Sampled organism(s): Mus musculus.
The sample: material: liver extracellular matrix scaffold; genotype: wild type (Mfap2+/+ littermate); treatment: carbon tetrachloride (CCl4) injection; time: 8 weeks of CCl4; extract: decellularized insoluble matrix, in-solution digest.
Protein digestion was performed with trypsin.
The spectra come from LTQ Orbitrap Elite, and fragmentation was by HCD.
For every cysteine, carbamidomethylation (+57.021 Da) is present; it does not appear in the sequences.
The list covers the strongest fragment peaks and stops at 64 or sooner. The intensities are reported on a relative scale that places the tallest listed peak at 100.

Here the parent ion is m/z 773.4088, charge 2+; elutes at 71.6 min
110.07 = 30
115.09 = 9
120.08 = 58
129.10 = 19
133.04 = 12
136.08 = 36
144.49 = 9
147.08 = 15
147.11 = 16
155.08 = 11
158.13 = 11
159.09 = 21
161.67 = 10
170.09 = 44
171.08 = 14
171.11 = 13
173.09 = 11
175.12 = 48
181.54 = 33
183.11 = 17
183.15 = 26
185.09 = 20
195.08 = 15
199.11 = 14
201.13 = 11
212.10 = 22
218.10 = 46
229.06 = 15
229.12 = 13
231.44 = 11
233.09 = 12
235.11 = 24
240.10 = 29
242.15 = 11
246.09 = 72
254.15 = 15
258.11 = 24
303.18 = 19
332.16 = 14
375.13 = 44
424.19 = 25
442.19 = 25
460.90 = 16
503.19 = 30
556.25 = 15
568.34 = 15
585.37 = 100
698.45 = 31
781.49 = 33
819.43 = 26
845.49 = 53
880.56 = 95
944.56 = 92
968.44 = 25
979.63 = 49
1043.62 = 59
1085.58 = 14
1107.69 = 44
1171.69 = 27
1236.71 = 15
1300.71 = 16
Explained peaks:
- 175.12: y1 +R
- 585.37: y5
- 698.45: y6 +I
- 845.49: y7 +M(+15.99)
- 944.56: y8 +V
- 1043.62: y9 +V
- 1171.69: y10 +Q
- 246.09: b2 +NM
- 375.13: b3 +E
- 503.19: b4 +Q
- 568.34: y5-NH3
- 781.49: y7-CH4SO
- 880.56: y8-CH4SO
- 979.63: y9-CH4SO
- 1107.69: y10-CH4SO
- 229.06: b2-NH3
- 218.10: a2
Peptide matches: {"NMEQVVM(+15.99)IPSLLR": "99%"}
PTMs: oxidation on M7
Molecular formula: C66H116N18O20S2
Calculated monoisotopic mass: 1544.8055 Da
Matched intensity: 50%
Bond coverage: 8 of 12
Source protein: Thyroid hormone-inducible hepatic protein (Thrsp, Q62264)
Taxon: Mus musculus